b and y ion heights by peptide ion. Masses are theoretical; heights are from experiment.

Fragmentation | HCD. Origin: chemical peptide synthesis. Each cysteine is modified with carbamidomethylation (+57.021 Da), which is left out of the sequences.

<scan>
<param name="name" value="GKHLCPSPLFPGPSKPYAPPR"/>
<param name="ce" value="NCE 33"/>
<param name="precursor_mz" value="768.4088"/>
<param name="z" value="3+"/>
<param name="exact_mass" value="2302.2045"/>
<peaks>
<Peak mz="1166.632" intensity="100" ann="y11+"/>
<Peak mz="700.378" intensity="96" ann="y6+"/>
<Peak mz="583.819" intensity="52" ann="y11++"/>
<Peak mz="1069.579" intensity="26" ann="y10+"/>
<Peak mz="369.224" intensity="20" ann="y3+"/>
<Peak mz="1137.587" intensity="19" ann="b10+"/>
<Peak mz="1012.557" intensity="18" ann="y9+"/>
<Peak mz="990.519" intensity="16" ann="b9+"/>
<Peak mz="436.267" intensity="14" ann="b4+"/>
<Peak mz="1313.700" intensity="14" ann="y12+"/>
<Peak mz="175.119" intensity="13" ann="y1+"/>
<Peak mz="439.221" intensity="13" ann="b8++"/>
<Peak mz="657.354" intensity="13" ann="y12++"/>
<Peak mz="506.782" intensity="10" ann="y9++"/>
<Peak mz="596.297" intensity="10" ann="b5+"/>
<Peak mz="440.262" intensity="9" ann="y4+"/>
<Peak mz="535.293" intensity="8" ann="y10++"/>
<Peak mz="603.325" intensity="7" ann="y5+"/>
<Peak mz="780.382" intensity="7" ann="b7+"/>
<Peak mz="828.473" intensity="7" ann="y7+"/>
<Peak mz="186.124" intensity="6" ann="b2+"/>
<Peak mz="915.505" intensity="6" ann="y8+"/>
<Peak mz="934.480" intensity="6" ann="y17++"/>
<Peak mz="323.183" intensity="5" ann="b3+"/>
<Peak mz="495.763" intensity="5" ann="b9++"/>
<Peak mz="854.464" intensity="5" ann="y16++"/>
<Peak mz="390.695" intensity="4" ann="b7++"/>
<Peak mz="414.740" intensity="4" ann="y7++"/>
<Peak mz="1291.662" intensity="4" ann="b12+"/>
</peaks>
</scan>

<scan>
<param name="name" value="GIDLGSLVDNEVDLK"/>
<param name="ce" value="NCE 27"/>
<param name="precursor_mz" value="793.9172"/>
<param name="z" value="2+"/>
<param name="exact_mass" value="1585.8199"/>
<peaks>
<Peak mz="1188.611" intensity="100" ann="y11+"/>
<Peak mz="286.140" intensity="90" ann="b3+"/>
<Peak mz="931.473" intensity="79" ann="y8+"/>
<Peak mz="832.405" intensity="57" ann="y7+"/>
<Peak mz="1131.589" intensity="39" ann="y10+"/>
<Peak mz="1044.557" intensity="35" ann="y9+"/>
<Peak mz="375.224" intensity="17" ann="y3+"/>
<Peak mz="171.113" intensity="15" ann="b2+"/>
<Peak mz="717.378" intensity="15" ann="y6+"/>
<Peak mz="260.197" intensity="13" ann="y2+"/>
<Peak mz="543.277" intensity="13" ann="b6+"/>
<Peak mz="1416.722" intensity="13" ann="y13+"/>
<Peak mz="399.224" intensity="11" ann="b4+"/>
<Peak mz="656.361" intensity="11" ann="b7+"/>
<Peak mz="1301.695" intensity="10" ann="y12+"/>
<Peak mz="147.113" intensity="9" ann="y1+"/>
<Peak mz="456.245" intensity="9" ann="b5+"/>
<Peak mz="651.351" intensity="9" ann="y12++"/>
<Peak mz="474.292" intensity="8" ann="y4+"/>
<Peak mz="755.430" intensity="6" ann="b8+"/>
<Peak mz="603.335" intensity="4" ann="y5+"/>
<Peak mz="708.864" intensity="3" ann="y13++"/>
<Peak mz="1113.542" intensity="3" ann="b11+"/>
<Peak mz="594.809" intensity="2" ann="y11++"/>
<Peak mz="1212.611" intensity="2" ann="b12+"/>
<Peak mz="566.298" intensity="1" ann="y10++"/>
<Peak mz="1327.638" intensity="1" ann="b13+"/>
</peaks>
</scan>

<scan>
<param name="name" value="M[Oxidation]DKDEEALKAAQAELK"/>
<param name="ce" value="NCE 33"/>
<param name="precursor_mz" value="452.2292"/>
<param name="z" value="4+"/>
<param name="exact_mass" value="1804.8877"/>
<peaks>
<Peak mz="260.197" intensity="100" ann="y2+"/>
<Peak mz="147.113" intensity="71" ann="y1+"/>
<Peak mz="460.277" intensity="66" ann="y4+"/>
<Peak mz="730.409" intensity="64" ann="y7+"/>
<Peak mz="429.756" intensity="54" ann="y8++"/>
<Peak mz="521.816" intensity="44" ann="y10++"/>
<Peak mz="659.372" intensity="31" ann="y6+"/>
<Peak mz="486.298" intensity="28" ann="y9++"/>
<Peak mz="635.234" intensity="21" ann="b5+"/>
<Peak mz="389.239" intensity="19" ann="y3+"/>
<Peak mz="588.335" intensity="16" ann="y5+"/>
<Peak mz="858.504" intensity="16" ann="y8+"/>
<Peak mz="586.338" intensity="12" ann="y11++"/>
<Peak mz="506.192" intensity="11" ann="b4+"/>
<Peak mz="764.277" intensity="10" ann="b6+"/>
<Peak mz="708.372" intensity="8" ann="y13++"/>
<Peak mz="553.625" intensity="7" ann="y15+++"/>
<Peak mz="609.787" intensity="7" ann="b11++"/>
<Peak mz="948.398" intensity="7" ann="b8+"/>
<Peak mz="263.070" intensity="6" ann="b2+"/>
<Peak mz="574.269" intensity="6" ann="b10++"/>
<Peak mz="382.642" intensity="5" ann="b6++"/>
<Peak mz="835.314" intensity="5" ann="b7+"/>
<Peak mz="230.642" intensity="4" ann="y4++"/>
<Peak mz="318.121" intensity="3" ann="b5++"/>
<Peak mz="418.161" intensity="3" ann="b7++"/>
<Peak mz="515.282" intensity="3" ann="y14+++"/>
<Peak mz="650.859" intensity="3" ann="y12++"/>
<Peak mz="253.599" intensity="2" ann="b4++"/>
<Peak mz="330.190" intensity="2" ann="y6++"/>
<Peak mz="391.165" intensity="2" ann="b3+"/>
<Peak mz="406.861" intensity="2" ann="b11+++"/>
<Peak mz="474.703" intensity="2" ann="b8++"/>
<Peak mz="294.671" intensity="1" ann="y5++"/>
<Peak mz="365.708" intensity="1" ann="y7++"/>
<Peak mz="434.242" intensity="1" ann="y12+++"/>
<Peak mz="538.750" intensity="1" ann="b9++"/>
<Peak mz="673.816" intensity="1" ann="b12++"/>
</peaks>
</scan>

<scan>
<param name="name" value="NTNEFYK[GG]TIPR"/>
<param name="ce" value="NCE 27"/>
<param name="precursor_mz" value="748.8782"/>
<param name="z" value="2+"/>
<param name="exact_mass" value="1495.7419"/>
<peaks>
<Peak mz="272.172" intensity="100" ann="y2+"/>
<Peak mz="891.505" intensity="77" ann="y6+"/>
<Peak mz="1038.573" intensity="77" ann="y7+"/>
<Peak mz="486.303" intensity="52" ann="y4+"/>
<Peak mz="728.441" intensity="47" ann="y5+"/>
<Peak mz="216.098" intensity="43" ann="b2+"/>
<Peak mz="691.857" intensity="41" ann="y10++"/>
<Peak mz="1281.659" intensity="41" ann="y9+"/>
<Peak mz="1167.616" intensity="39" ann="y8+"/>
<Peak mz="459.183" intensity="27" ann="b4+"/>
<Peak mz="385.256" intensity="25" ann="y3+"/>
<Peak mz="641.333" intensity="22" ann="y9++"/>
<Peak mz="175.119" intensity="8" ann="y1+"/>
<Peak mz="606.252" intensity="8" ann="b5+"/>
<Peak mz="330.141" intensity="7" ann="b3+"/>
<Peak mz="1011.453" intensity="7" ann="b7+"/>
<Peak mz="1225.585" intensity="7" ann="b9+"/>
<Peak mz="584.311" intensity="6" ann="y8++"/>
<Peak mz="519.790" intensity="5" ann="y7++"/>
<Peak mz="769.315" intensity="5" ann="b6+"/>
<Peak mz="446.256" intensity="4" ann="y6++"/>
<Peak mz="1112.501" intensity="4" ann="b8+"/>
<Peak mz="1382.706" intensity="1" ann="y10+"/>
</peaks>
</scan>